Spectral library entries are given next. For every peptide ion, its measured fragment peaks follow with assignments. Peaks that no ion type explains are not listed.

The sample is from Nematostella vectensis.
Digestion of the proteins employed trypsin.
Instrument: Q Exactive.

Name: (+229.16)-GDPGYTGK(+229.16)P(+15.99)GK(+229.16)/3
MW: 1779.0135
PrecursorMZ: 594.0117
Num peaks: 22
136.075 3 immonium Y
230.169 45 tag ion
287.191 5 b1
376.274 6 y1
402.217 100 b2
433.296 3 y2
546.343 43 y3
556.290 4 b4
691.359 4 a5
719.353 4 b5
820.401 2 b6
833.468 9 internal-PGYTGK(+229.16)
903.599 4 y4
960.620 11 y5
1061.668 10 y6
1206.683 10 a8
1224.730 4 y7
1234.677 19 b8
1281.753 4 y8
1360.795 3 y9-H2O
1378.804 92 y9
1493.832 2 y10
Reliability: 0.90

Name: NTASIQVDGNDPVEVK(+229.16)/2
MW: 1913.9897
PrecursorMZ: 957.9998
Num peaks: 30
101.071 5 immonium Q
173.128 5 internal-SI-CO
183.112 3 internal-SI-H2O
188.102 8 a2
198.087 7 b2-H2O
201.123 4 internal-SI
216.097 46 b2
228.133 4 internal-QV
230.169 16 tag ion
242.149 9 internal-IQ
269.123 6 b3-H2O
287.134 12 b3
329.180 8 internal-SIQ
356.155 38 b4-H2O
374.166 15 b4
376.274 44 y1
469.239 10 b5-H2O
475.342 29 y2
586.373 4 y3-H2O
604.384 25 y3
703.452 5 y4
782.494 4 y5-H2O
800.504 100 y5
915.531 11 y6
1029.576 3 y7
1086.595 20 y8
1201.621 23 y9
1300.690 15 y10
1411.721 6 y11-NH3
1428.747 7 y11
Reliability: 0.99

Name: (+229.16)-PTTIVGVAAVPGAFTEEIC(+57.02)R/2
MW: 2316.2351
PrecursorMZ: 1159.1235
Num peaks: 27
175.118 32 y1
230.169 100 tag ion
318.122 10 y2-NH3
400.274 11 a2
428.269 32 b2
448.232 18 y3
501.321 14 a3
511.306 15 b3-H2O
529.316 83 b3
577.273 17 y4
614.405 23 a4
624.389 15 b4-H2O
642.400 87 b4
741.468 58 b5
798.489 51 b6
869.562 10 a7
897.557 42 b7
968.594 32 b8
1039.631 43 b9
1138.700 31 b10
1162.517 10 y10-NH3
1179.542 59 y10
1278.610 11 y11
1349.646 13 y12
1420.683 26 y13
1576.772 29 y15
1675.840 18 y16
Reliability: 0.99

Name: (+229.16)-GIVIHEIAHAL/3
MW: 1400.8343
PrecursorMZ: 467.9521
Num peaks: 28
110.071 100 immonium H
111.073 2 immonium H+i
132.102 8 y1
181.108 4 internal-AH-CO
203.138 6 y2
209.103 6 internal-AH
230.169 2 tag ion
267.108 2 internal-HE
287.190 2 b1
322.186 2 y3-H2O
340.196 4 y3
372.279 4 a2
380.191 2 internal-IHE
400.274 14 b2
411.235 2 y4
451.228 6 internal-HEIA
471.347 2 a3
499.342 25 b3
584.432 2 a4
612.426 19 b4
653.359 1 y6
749.485 21 b5
790.417 3 y7
850.532 3 a6
878.527 45 b6
963.615 4 a7
991.610 14 b7
1062.648 15 b8
Reliability: 0.99